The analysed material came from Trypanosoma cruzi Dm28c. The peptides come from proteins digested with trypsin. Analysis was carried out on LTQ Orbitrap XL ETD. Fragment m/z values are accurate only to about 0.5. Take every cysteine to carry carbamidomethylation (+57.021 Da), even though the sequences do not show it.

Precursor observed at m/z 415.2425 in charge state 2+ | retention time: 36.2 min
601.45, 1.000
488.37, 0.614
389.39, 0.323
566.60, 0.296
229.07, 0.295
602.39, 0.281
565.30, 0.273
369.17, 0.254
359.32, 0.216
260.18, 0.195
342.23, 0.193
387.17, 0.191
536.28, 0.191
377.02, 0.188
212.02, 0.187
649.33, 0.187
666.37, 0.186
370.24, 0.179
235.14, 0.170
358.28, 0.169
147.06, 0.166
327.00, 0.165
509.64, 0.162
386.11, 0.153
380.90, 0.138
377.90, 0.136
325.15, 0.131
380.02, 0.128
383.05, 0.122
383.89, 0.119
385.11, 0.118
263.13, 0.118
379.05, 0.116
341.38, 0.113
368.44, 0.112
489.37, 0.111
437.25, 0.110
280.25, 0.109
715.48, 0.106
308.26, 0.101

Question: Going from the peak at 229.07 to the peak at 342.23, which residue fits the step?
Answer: The match is leucine or isoleucine (L/I): gap 113.16, residue mass 113.08.

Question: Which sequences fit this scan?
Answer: NNLEVLK
Certainty: secure, 99%

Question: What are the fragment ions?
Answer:
- 147.06: y(1)
- 260.18: y(2)
- 359.32: y(3)
- 488.37: y(4)
- 601.45: y(5)
- 715.48: y(6)
- 358.28: y(6)++
- 229.07: b(2)
- 342.23: b(3)
- 212.02: b(2)-NH3
- 325.15: b(3)-NH3
- 666.37: b(6)-NH3
- 489.37: y(4) M+1
- 602.39: y(5) M+1